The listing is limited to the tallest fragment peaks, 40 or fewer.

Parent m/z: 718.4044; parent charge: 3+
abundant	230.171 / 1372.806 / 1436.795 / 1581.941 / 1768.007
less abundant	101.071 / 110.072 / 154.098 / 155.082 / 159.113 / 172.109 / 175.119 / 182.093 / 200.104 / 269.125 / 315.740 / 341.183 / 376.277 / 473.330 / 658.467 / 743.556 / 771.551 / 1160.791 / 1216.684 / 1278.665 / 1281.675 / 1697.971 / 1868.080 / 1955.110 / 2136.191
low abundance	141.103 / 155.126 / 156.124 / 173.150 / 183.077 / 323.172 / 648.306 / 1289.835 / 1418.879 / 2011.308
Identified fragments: 175.12 y1; 1160.79 y6; 1289.84 y7; 1418.88 y8; 1581.94 y9; 1768.01 y11; 200.10 b2; 182.09 b2-H2O; 183.08 b2-NH3; 269.13 b3-H2O; 101.07 a1; 172.11 a2; 230.17 whole tag
Sequence: QASVADYEETVK[+229.1629]K[+229.1629]AR
P(correct): 0.99
Competing matches: none in contention
Calculated monoisotopic mass: 2152.1894 Da | Matched intensity: 38% | Bonds covered: 7 of 14 | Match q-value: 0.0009 | From protein: Alpha-aminoadipic semialdehyde dehydrogenase (ALDH7A1, P49419) | Position in protein: 82-96 | Organism: Homo sapiens | Observed mass: 2152.191 Da | Order not fixed by the main ion series: Q1-A2, S3-V4, A5-D6, T10-A14

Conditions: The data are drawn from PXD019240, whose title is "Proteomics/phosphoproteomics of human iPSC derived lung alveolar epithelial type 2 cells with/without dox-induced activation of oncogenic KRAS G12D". The biological material was derived from Homo sapiens. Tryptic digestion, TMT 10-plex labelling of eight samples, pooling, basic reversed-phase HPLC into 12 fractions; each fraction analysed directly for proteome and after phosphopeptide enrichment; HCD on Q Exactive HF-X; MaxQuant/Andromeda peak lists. Recorded for this sample: strain: iPSC line with NKX2-1 GFP and SFTPC tdTomato reporters; material: iPSC-derived alveolar epithelial type 2 cells; genotype: doxycycline-inducible KRAS G12D in AAVS1; extract: whole proteome; tmt mix: doxycycline vs vehicle. The peptides result from digestion with trypsin. The instrument was Q Exactive HF-X. Processing: isotope clusters collapsed and converted to charge 1; other peaks left as measured.